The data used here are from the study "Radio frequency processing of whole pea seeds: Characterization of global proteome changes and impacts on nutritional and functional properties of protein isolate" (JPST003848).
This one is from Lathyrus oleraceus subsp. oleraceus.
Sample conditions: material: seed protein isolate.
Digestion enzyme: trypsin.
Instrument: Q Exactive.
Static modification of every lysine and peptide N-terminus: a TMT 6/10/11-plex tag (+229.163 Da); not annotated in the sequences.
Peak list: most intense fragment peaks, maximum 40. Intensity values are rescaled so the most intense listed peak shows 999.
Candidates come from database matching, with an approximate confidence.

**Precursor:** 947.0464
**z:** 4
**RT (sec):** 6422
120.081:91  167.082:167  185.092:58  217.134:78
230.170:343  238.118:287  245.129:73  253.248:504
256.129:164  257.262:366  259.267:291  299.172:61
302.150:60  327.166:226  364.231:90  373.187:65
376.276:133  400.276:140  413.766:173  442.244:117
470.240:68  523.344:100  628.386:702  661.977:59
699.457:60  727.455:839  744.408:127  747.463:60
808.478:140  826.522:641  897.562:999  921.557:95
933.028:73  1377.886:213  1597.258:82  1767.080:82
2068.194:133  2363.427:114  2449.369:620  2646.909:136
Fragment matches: 376.276 [y1], 523.344 [y2], 808.478 [y5], 921.557 [y6], 1377.886 [y8], 2449.369 [y18], 400.276 [b2], 628.386 [b4], 727.455 [b5], 826.522 [b6], 897.562 [b7], 699.457 [a5], 167.082 [int PS-H2O], 185.092 [int PS], 217.134 [int PF-CO], 238.118 [int APS-H2O], 245.129 [int PF], 256.129 [int APS], 299.172 [int AVQ], 302.150 [int PFG], 327.166 [int APSA], 373.187 [int PFGA], 470.240 [int PPFGA], 120.081 [immonium F], 230.170 [intact tag]
Ranking:
1) VALDVVAPSAALPPFGAVQEMDKVIGEVFK (90%)
Mods: only the fixed ones | Formula: C167[13C]12H289N36[15N]3O47S | Calculated mass: 3784.1457 Da | Precursor error: +2.8 ppm | Bond coverage: 11 of 29 | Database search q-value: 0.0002 | Protein match: EF-hand domain-containing protein (KIW84_074077, A0A9D4VT33) | Position in protein: 275-304